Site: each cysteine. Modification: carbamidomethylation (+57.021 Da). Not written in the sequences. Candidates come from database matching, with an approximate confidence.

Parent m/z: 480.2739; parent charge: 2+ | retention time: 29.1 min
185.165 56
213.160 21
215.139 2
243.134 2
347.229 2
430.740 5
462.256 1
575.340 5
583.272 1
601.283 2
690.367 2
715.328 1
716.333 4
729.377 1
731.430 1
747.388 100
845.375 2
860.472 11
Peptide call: VIGDLDTVK (almost certain, 99%)
Mods: none
Calculated mass: 958.5335 Da
Assignments:
mz,ion
185.165,a(2)
213.160,b(2)
347.229,y(3)
430.740,y(8)(2+)
462.256,y(4)
575.340,y(5)
690.367,y(6)
729.377,y(7)-H2O
747.388,y(7)
860.472,y(8)

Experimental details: Recorded for this sample: run type: standard. Precursor fragmentation: HCD. The peptides are synthetic standards.